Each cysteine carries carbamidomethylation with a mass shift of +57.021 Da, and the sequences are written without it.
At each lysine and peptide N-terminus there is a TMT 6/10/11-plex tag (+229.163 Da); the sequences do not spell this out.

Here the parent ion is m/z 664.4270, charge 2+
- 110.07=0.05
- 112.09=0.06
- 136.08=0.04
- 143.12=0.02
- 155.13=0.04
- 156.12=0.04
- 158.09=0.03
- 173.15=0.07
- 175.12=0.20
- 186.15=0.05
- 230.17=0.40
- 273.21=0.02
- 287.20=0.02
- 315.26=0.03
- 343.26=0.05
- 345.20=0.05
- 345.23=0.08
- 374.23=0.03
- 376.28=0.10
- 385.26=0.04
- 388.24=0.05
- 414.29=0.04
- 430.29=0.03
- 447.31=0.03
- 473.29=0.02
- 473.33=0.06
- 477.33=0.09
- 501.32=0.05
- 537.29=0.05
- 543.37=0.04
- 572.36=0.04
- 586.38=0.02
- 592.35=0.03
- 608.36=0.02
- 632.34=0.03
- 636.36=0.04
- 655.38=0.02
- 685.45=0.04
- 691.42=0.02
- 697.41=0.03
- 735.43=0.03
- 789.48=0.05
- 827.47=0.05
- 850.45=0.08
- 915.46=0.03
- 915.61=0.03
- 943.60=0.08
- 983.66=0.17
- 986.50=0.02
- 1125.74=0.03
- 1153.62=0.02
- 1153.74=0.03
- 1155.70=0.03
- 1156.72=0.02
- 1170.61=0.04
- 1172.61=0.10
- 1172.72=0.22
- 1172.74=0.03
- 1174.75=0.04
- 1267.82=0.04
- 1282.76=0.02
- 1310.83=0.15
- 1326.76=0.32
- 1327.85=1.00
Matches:
- DQKLPIR [more likely than not]
Precursor neutral mass: 1326.839 Da
Ion assignments: parent (1327.85), tag ion (230.17), y1 (175.12), y6 (983.66), b4 (943.60), Imm-R-NH3 (112.09), b1 (345.20), y3 (385.26), y1-NH3 (158.09), b6 (1153.74), a4 (915.61)

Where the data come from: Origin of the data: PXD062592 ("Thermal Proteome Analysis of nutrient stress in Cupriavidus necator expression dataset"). The specimen is from Cupriavidus necator H16. Experimental condition: strain: H16; material: cells. Protease used: trypsin. Instrument: Q Exactive. Peaks come from MaxQuant's processed lists, in which most multiply charged fragments are given as 1+.